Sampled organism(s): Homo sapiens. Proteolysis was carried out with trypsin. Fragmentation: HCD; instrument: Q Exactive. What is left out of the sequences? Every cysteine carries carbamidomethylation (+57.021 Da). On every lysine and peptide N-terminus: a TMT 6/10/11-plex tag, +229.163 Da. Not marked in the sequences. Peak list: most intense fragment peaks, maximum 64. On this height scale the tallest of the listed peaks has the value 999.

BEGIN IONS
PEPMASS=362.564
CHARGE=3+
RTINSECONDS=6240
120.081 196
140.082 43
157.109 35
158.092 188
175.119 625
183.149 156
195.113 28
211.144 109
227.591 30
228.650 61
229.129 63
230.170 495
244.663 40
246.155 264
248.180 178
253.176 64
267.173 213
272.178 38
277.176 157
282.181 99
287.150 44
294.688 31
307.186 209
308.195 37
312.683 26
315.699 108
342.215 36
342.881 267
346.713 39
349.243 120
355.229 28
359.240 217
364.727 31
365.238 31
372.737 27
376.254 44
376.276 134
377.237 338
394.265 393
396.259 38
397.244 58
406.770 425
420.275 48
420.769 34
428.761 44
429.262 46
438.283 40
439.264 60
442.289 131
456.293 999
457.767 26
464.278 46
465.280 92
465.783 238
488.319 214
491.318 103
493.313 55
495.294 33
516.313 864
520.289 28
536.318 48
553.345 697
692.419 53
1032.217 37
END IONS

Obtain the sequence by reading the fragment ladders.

The precursor at m/z 362.564 with charge 3+ has a neutral mass of 1084.670 Da.

y series, C-terminal residue first, counted from water plus a proton (19.018):
y1 175.119: +156.101 = R
y2 246.155: +71.036 = A
y3 359.240: +113.085 = L/I
y4 456.293: +97.053 = P
y5 553.345: +97.052 = P
End of the y ladder to MH+: 532.33 = a mass that would fit F + R, after taking off the terminal +229.16

That gives [532.33 Da]PPLAR; these steps do not settle the rest. L is written for L/I.

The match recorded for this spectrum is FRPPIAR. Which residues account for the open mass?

[TMT6plex]-FR weighs 532.332, for the gap of 532.33.
Calculated mass 1084.671 Da; observed 1084.670 Da.

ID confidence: 99%
Annotation:
175.119	y1
246.155	y2
359.240	y3
456.293	y4
228.650	y4++
553.345	y5
277.176	y5++
355.229	y6++
377.237	b1
267.173	b2++
315.699	b3++
420.769	b5++
157.109	y1-H2O
158.092	y1-NH3
229.129	y2-NH3
342.215	y3-NH3
438.283	y4-H2O
439.264	y4-NH3
536.318	y5-NH3
692.419	y6-NH3
346.713	y6-NH3++
516.313	b2-NH3
307.186	b3-NH3++
349.243	a1
183.149	internal-PI-CO
195.113	internal-PP
211.144	internal-PI
282.181	internal-PIA
308.195	internal-PPI
120.081	imm. F
230.170	cleaved tag